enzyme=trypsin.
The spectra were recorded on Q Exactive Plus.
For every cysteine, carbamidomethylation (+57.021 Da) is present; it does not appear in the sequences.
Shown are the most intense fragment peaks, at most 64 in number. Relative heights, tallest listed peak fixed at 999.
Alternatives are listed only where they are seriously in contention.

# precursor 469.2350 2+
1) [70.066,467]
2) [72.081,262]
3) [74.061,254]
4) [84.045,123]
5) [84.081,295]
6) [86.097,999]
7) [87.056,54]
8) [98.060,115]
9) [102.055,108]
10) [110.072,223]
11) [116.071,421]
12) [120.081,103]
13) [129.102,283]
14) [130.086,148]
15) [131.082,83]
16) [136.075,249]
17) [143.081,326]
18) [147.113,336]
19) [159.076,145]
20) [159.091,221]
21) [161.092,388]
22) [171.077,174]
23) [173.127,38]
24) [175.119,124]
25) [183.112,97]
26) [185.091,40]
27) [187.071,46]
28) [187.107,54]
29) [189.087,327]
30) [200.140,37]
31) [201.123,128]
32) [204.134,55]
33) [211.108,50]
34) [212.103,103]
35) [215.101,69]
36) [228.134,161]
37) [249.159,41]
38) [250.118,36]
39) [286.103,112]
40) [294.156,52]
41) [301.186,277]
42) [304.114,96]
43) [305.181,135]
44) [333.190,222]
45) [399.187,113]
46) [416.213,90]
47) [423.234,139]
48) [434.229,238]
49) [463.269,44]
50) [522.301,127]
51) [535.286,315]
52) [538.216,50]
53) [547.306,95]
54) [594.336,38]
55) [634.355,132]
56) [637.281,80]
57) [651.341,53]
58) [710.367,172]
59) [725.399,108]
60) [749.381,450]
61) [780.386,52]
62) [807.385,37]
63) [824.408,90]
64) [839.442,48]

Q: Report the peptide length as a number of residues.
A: A total of 8 residues.

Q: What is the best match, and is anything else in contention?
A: STDVTTWK (confident, 98%)

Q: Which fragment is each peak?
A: immonium V = 72.08, immonium T = 74.06, immonium K-NH3 = 84.08, y1-H2O = 129.10, y1-NH3 = 130.09, y1 = 147.11, immonium W = 159.09, a2 = 161.09, b2-H2O = 171.08, b2 = 189.09, b3-H2O = 286.10, b3 = 304.11, y2 = 333.19, y4 = 535.29, y5 = 634.36, y6 = 749.38

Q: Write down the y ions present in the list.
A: y1, y2, y4, y5 and y6.